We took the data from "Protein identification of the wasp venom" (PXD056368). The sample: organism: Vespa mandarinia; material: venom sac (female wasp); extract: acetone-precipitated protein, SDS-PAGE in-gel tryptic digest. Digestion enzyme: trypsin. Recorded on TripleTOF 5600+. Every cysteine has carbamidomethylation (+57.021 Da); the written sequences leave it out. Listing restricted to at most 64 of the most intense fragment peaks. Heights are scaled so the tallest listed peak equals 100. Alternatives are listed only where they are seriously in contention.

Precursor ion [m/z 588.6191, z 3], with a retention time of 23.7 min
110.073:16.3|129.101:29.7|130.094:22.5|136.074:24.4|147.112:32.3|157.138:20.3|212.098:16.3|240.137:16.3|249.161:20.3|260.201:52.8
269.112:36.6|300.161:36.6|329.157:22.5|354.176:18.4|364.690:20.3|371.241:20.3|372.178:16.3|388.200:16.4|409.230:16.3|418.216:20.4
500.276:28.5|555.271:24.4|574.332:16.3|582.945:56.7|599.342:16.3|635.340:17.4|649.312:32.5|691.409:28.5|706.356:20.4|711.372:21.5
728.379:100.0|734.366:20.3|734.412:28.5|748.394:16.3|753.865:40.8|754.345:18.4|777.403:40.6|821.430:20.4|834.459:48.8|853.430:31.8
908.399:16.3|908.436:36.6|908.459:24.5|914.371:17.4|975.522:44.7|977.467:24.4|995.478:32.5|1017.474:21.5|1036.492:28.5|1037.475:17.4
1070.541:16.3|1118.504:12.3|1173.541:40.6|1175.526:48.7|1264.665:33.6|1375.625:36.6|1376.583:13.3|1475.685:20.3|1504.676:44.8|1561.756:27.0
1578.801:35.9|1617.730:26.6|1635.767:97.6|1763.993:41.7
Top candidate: KEAYVHQCVMEELK
Probability correct: 0.99
Modified residues: only the fixed ones; Calculated mass: 1762.8382 Da; Mass error: -1.6 ppm; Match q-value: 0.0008; Precursor neutral mass: 1762.835 Da; Order not fixed by the main ion series: A3-V5, M10-E11
Annotation: 728.379: b6 | 1635.767: y13 | 582.945: p-NH3 3+ | 260.201: y2 | 1504.676: b12 | 753.865: y12 2+ | 1173.541: y9 | 908.436: y7 | 1375.625: b11 | 649.312: y5 | 147.112: y1 | 500.276: y4-H2O | 1036.492: y8 | 1617.730: b13 | 136.074: Imm-Y | 364.690: b6 2+ | 110.073: Imm-H | 240.137: b2-H2O | 372.178: internal EEL | 748.394: y6